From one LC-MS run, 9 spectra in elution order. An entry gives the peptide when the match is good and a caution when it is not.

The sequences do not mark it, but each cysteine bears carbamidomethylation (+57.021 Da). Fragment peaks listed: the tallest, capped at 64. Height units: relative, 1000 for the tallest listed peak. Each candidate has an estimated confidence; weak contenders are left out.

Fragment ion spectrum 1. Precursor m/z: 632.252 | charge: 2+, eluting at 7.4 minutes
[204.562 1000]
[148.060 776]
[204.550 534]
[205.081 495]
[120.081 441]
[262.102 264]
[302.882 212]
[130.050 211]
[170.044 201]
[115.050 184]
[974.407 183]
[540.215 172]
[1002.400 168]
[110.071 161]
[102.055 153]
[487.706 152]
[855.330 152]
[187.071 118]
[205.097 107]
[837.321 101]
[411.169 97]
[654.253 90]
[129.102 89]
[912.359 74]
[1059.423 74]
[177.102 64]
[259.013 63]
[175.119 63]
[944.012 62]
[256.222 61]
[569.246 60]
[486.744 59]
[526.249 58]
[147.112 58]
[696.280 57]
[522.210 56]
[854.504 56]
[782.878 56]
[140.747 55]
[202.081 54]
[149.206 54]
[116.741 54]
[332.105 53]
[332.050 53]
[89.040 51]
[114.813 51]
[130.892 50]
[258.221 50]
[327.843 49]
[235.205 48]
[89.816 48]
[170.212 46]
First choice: no confident match

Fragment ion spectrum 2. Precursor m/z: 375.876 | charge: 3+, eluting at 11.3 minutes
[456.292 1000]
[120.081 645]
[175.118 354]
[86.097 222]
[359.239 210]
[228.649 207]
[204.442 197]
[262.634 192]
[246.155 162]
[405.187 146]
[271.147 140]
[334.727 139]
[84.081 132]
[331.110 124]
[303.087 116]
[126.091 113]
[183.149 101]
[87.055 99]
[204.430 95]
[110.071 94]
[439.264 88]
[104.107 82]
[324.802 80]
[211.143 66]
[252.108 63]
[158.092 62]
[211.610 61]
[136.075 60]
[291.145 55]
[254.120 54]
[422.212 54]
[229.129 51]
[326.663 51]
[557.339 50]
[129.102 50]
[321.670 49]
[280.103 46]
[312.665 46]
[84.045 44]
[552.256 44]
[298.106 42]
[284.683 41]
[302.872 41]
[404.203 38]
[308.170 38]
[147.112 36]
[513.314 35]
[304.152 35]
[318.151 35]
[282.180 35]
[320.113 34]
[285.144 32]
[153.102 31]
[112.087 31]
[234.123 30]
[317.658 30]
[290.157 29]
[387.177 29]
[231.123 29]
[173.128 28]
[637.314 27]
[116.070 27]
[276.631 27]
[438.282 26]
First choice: (ac)-KHNFTPLAR
P(correct): 90%
Could also be: K(ac)HNFTPLAR - 10%
Modified residues: acetylation on the N-terminus
Stretches of unproven order: K1-H2
Interpreted peaks (best match): 175.118 is y1+; 246.155 is y2+; 359.239 is y3+; 456.292 is y4+; 228.649 is y4++; 557.339 is y5+; 308.170 is b2+; 422.212 is b3+; 211.610 is b3++; 285.144 is b4++; 158.092 is y1-NH3+; 229.129 is y2-NH3+; 438.282 is y4-H2O+; 439.264 is y4-NH3+; 290.157 is b2-H2O+; 291.145 is b2-NH3+; 404.203 is b3-H2O+; 405.187 is b3-NH3+; 552.256 is b4-NH3+; 276.631 is b4-NH3++; 326.663 is b5-H2O++; 183.149 is internal PL-CO; 211.143 is internal PL; 252.108 is internal HN; 282.180 is internal PLA; 84.081 is imm. K-NH3; 86.097 is imm. L/I; 87.055 is imm. N; 110.071 is imm. H; 112.087 is imm. R-NH3; 120.081 is imm. F

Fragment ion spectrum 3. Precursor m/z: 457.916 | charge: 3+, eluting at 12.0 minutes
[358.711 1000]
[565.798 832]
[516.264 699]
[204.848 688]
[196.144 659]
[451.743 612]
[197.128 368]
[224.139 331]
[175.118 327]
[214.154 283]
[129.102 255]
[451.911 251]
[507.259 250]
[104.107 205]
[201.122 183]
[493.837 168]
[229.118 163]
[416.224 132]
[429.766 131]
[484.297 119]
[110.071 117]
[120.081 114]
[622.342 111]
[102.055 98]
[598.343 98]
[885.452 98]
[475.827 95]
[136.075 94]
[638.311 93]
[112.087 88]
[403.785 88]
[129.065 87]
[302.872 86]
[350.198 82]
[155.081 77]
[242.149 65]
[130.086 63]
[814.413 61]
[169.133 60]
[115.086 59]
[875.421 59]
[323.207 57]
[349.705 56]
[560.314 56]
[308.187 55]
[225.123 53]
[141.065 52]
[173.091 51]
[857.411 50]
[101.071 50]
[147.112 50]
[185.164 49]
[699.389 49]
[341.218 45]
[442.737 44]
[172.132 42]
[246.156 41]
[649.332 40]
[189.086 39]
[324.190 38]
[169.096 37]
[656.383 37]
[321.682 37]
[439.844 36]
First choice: QLVEADTNGLRR
P(correct): 99%
Modified residues: none
Stretches of unproven order: N8-R11
Interpreted peaks: 175.118 is y1+; 308.187 is y5++; 358.711 is y6++; 416.224 is y7++; 451.743 is y8++; 516.264 is y9++; 565.798 is y10++; 622.342 is y11++; 242.149 is b2+; 341.218 is b3+; 484.297 is y4-NH3+; 598.343 is y5-NH3+; 699.389 is y6-NH3+; 349.705 is y6-H2O++; 350.198 is y6-NH3++; 814.413 is y7-NH3+; 885.452 is y8-NH3+; 442.737 is y8-H2O++; 507.259 is y9-H2O++; 224.139 is b2-H2O+; 225.123 is b2-NH3+; 323.207 is b3-H2O+; 324.190 is b3-NH3+; 638.311 is b6-H2O+; 101.071 is a1+; 214.154 is a2+; 451.911 is precursor-H2O+++; 201.122 is internal VE-CO; 229.118 is internal VE; 102.055 is imm. E; 112.087 is imm. R-NH3

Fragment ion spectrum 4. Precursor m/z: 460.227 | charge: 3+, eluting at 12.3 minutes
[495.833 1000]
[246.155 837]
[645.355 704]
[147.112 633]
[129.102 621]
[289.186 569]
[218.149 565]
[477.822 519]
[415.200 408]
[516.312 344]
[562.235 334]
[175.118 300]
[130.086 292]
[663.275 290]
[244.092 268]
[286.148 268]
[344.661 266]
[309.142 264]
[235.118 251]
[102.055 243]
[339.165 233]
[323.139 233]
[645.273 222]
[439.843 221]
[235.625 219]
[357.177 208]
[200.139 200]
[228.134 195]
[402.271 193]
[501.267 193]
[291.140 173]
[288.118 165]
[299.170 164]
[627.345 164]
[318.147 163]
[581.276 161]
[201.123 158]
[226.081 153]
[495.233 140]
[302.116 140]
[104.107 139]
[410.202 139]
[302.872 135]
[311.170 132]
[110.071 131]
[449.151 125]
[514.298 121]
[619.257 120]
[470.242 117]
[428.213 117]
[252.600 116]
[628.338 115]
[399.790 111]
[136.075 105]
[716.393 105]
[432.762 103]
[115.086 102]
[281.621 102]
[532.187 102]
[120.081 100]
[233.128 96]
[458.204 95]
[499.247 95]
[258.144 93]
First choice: LPM(ox)GM(ox)TAENLAAK
P(correct): 99%
Modified residues: oxidation on M3 and oxidation on M5
Stretches of unproven order: L1-G4
Interpreted peaks: 147.112 is y1+; 218.149 is y2+; 289.186 is y3+; 402.271 is y4+; 516.312 is y5+; 645.355 is y6+; 716.393 is y7+; 415.200 is b4+; 562.235 is b5+; 129.102 is y1-H2O+; 130.086 is y1-NH3+; 200.139 is y2-H2O+; 201.123 is y2-NH3+; 627.345 is y6-H2O+; 645.273 is b6-H2O+; 299.170 is internal NLA; 302.116 is internal PM(ox)G; 339.165 is internal ENL-H2O; 357.177 is internal ENL; 428.213 is internal AENL; 449.151 is internal PM(ox)GM(ox); 102.055 is imm. E

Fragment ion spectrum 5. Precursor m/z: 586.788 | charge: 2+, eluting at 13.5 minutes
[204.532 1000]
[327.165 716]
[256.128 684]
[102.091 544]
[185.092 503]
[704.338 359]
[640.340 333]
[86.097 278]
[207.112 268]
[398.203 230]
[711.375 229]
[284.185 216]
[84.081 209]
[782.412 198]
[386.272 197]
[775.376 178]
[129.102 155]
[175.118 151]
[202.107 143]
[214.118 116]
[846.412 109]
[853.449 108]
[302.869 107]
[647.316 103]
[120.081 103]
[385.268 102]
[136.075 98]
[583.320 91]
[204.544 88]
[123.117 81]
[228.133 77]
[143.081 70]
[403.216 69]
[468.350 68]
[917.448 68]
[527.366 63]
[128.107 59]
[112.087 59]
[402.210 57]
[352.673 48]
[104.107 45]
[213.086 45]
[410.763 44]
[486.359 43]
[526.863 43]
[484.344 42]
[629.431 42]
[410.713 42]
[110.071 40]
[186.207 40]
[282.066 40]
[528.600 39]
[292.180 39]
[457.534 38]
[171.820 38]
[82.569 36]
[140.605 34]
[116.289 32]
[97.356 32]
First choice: (ac)-AAAAAAGPEM(ox)VR
P(correct): 99%
Modified residues: acetylation on the N-terminus and oxidation on M10
Stretches of unproven order: A1-A2, P8-V11
Interpreted peaks: 175.118 is y1+; 647.316 is y5+; 704.338 is y6+; 352.673 is y6++; 775.376 is y7+; 846.412 is y8+; 917.448 is y9+; 185.092 is b2+; 256.128 is b3+; 327.165 is b4+; 398.203 is b5+; 583.320 is y5-CH4SO+; 640.340 is y6-CH4SO+; 711.375 is y7-CH4SO+; 782.412 is y8-CH4SO+; 853.449 is y9-CH4SO+; 228.133 is a3+; 214.118 is internal AAA; 112.087 is imm. R-NH3

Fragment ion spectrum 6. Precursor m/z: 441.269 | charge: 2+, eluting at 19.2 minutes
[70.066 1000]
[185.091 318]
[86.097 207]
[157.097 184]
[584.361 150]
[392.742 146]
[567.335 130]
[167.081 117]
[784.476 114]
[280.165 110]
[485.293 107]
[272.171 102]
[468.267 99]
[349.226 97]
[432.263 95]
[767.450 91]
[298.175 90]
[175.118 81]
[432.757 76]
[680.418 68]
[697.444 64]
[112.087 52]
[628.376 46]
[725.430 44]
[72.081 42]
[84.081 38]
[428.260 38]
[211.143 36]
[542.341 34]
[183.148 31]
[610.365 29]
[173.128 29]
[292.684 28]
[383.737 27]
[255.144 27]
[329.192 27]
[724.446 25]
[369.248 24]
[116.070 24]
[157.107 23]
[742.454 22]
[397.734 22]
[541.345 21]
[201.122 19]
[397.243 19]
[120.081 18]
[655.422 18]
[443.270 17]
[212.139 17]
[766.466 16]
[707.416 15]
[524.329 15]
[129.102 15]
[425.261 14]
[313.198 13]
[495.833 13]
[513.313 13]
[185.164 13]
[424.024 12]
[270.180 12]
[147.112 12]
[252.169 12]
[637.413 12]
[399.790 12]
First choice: RPVPEKR
P(correct): 25%
Interpreted peaks: 175.118 is y1+; 432.263 is y3+; 628.376 is y5+; 725.430 is y6+; 707.416 is b6+; 157.107 is y1-H2O+; 610.365 is y5-H2O+; 432.757 is precursor-NH3++; 70.066 is imm. P; 72.081 is imm. V; 84.081 is imm. K-NH3; 112.087 is imm. R-NH3

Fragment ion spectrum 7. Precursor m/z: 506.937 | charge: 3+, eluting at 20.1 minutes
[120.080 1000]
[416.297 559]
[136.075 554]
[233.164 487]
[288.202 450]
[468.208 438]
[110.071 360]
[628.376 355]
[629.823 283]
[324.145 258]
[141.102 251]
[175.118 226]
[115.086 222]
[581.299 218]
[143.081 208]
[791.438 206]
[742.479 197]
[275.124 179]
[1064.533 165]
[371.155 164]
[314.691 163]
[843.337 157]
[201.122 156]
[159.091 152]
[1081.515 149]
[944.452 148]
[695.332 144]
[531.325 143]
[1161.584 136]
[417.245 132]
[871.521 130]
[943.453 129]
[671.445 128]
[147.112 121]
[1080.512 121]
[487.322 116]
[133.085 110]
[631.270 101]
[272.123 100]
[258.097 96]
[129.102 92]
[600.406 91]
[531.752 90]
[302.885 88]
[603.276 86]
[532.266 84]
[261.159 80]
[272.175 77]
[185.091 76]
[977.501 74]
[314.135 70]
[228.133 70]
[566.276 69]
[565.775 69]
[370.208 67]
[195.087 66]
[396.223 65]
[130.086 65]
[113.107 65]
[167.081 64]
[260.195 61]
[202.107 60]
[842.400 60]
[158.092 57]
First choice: LFPPSADYPDLRK
P(correct): 99%
Modified residues: none
Stretches of unproven order: L1-F2, A6-D7, L11-R12
Interpreted peaks: 147.112 is y1+; 416.297 is y3+; 531.325 is y4+; 628.376 is y5+; 314.691 is y5++; 791.438 is y6+; 396.223 is y6++; 977.501 is y8+; 1064.533 is y9+; 1161.584 is y10+; 581.299 is y10++; 629.823 is y11++; 261.159 is b2+; 129.102 is y1-H2O+; 130.086 is y1-NH3+; 233.164 is a2+; 167.081 is internal PS-H2O; 185.091 is internal PS; 371.155 is internal PSAD; 468.208 is internal PPSAD; 631.270 is internal PPSADY; 120.080 is imm. F; 136.075 is imm. Y
Another precursor seems to contribute: AAEAAINILK, 2+, precursor 507.30. Ions: 143.081 is b2+; 260.195 is y2+; 272.123 is b3+; 487.322 is y4+; 600.406 is y5+; 671.445 is y6+; 742.479 is y7+; 871.521 is y8+

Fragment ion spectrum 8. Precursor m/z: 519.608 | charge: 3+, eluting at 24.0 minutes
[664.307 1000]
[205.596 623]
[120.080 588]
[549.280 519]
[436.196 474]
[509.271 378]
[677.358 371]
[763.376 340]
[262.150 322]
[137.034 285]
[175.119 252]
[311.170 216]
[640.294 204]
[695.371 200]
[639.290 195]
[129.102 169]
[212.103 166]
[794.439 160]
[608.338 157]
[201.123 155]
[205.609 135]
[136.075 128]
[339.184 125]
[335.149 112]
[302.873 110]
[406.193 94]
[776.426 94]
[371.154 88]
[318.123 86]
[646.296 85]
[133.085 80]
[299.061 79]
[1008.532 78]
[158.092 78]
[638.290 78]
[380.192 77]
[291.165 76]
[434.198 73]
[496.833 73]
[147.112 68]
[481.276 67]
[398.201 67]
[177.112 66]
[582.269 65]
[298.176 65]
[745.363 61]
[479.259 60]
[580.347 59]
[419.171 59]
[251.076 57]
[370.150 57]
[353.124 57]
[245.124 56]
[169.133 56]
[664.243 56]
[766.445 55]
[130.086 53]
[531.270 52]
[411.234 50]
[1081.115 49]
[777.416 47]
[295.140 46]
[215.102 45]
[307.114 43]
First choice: VPTPNVSVVDLTCR
P(correct): 98%
Modified residues: only the fixed ones
Stretches of unproven order: V1-T3, P4-N5
Interpreted peaks: 175.119 is y1+; 335.149 is y2+; 436.196 is y3+; 549.280 is y4+; 664.307 is y5+; 763.376 is y6+; 298.176 is b3+; 509.271 is b5+; 608.338 is b6+; 695.371 is b7+; 794.439 is b8+; 1008.532 is b10+; 158.092 is y1-NH3+; 318.123 is y2-NH3+; 419.171 is y3-NH3+; 531.270 is y4-H2O+; 646.296 is y5-H2O+; 745.363 is y6-H2O+; 677.358 is b7-H2O+; 776.426 is b8-H2O+; 777.416 is b8-NH3+; 169.133 is a2+; 481.276 is a5+; 580.347 is a6+; 766.445 is a8+; 212.103 is internal PN; 215.102 is internal VD; 311.170 is internal PNV; 398.201 is internal PNVS

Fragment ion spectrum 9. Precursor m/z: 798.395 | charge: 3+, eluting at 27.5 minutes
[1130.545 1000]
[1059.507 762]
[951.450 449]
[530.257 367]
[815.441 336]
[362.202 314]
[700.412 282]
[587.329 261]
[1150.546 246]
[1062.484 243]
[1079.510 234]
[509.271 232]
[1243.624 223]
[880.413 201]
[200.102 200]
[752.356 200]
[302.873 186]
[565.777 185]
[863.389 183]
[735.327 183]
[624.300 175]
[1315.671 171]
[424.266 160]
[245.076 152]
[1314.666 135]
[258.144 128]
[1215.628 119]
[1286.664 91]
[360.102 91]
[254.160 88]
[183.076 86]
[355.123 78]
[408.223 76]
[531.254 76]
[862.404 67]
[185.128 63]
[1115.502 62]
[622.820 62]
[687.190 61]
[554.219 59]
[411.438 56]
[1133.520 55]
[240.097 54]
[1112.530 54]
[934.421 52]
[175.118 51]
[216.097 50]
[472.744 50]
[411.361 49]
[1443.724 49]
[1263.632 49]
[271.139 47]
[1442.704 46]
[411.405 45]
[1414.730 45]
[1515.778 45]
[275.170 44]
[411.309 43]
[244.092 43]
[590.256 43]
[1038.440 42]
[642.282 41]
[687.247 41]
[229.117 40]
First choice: RPAVYIDEDALAQAQQDFSQK
P(correct): 99%
Modified residues: none
Stretches of unproven order: R1-P2, A3-V4, Q20-K21
Interpreted peaks: 275.170 is y2+; 362.202 is y3+; 509.271 is y4+; 624.300 is y5+; 752.356 is y6+; 880.413 is y7+; 951.450 is y8+; 1079.510 is y9+; 1150.546 is y10+; 1263.632 is y11+; 254.160 is b2+; 424.266 is b4+; 587.329 is b5+; 700.412 is b6+; 815.441 is b7+; 408.223 is b7++; 472.744 is b8++; 1059.507 is b9+; 530.257 is b9++; 1130.545 is b10+; 565.777 is b10++; 1243.624 is b11+; 1314.666 is b12+; 258.144 is y2-NH3+; 735.327 is y6-NH3+; 862.404 is y7-H2O+; 863.389 is y7-NH3+; 934.421 is y8-NH3+; 1062.484 is y9-NH3+; 531.254 is y9-H2O++; 1133.520 is y10-NH3+; 1112.530 is b10-H2O+; 1215.628 is a11+; 1286.664 is a12+; 185.128 is internal AL; 200.102 is internal AQ; 216.097 is internal SQ; 229.117 is internal ID; 244.092 is internal QD; 245.076 is internal DE; 271.139 is internal AQA; 360.102 is internal DED; 1315.671 is b12+ isotope

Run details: The biological source of the sample is Mus musculus. Conditions of this sample: genotype: wild type; treatment: IgG control pull-down. Digestion enzyme: trypsin. Instrument: Q Exactive; fragmentation: HCD.